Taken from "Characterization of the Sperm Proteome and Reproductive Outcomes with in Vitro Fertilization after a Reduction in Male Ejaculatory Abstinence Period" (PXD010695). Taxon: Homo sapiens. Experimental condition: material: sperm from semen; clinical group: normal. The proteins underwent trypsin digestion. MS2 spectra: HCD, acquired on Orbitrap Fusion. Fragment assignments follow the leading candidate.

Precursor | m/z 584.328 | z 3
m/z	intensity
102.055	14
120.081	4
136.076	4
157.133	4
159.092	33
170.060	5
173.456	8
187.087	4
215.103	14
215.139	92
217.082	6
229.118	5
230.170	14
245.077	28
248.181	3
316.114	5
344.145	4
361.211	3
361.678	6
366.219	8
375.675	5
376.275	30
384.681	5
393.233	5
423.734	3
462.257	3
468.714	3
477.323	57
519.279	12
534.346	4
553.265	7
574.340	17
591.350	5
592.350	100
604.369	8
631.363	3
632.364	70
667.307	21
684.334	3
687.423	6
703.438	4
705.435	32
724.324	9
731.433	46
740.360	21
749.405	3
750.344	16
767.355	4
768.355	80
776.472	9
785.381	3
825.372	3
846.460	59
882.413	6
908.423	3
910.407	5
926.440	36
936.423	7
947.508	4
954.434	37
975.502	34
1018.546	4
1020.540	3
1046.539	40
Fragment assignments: y1 376.275 | y2 477.323 | y3 592.350 | y4 705.435 | y5 776.472 | y7 1020.540 | b1 361.211 | b2 462.257 | b3 519.279 | b4 632.364 | b5 731.433 | b6 846.460 | b7 975.502 | b8 1046.539 | y3-H2O 574.340 | y4-H2O 687.423 | a4 604.369 | a5 703.438 | a7 947.508 | a8 1018.546 | int(VD) 215.103 | int(DT) 217.082 | int(ID) 229.118 | int(DE) 245.077 | int(DEA) 316.114 | int(VDE) 344.145 | imm E 102.055 | tag ion 230.170
Candidates:
  (+229.16)-MTGLVDEAIDTK(+229.16): high, 99%
Modifications: a TMT 6/10/11-plex tag on the N-terminus and a TMT 6/10/11-plex tag on K12
Chemical formula: C70[13C]8H133N15[15N]2O25S
Theoretical neutral mass: 1749.9588 Da
Explained intensity: 57%
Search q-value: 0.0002
Source protein: Vinculin (VCL, P18206)
Taxon: Homo sapiens
Observed mass: 1749.962 Da
Residues whose order the peaks leave open: none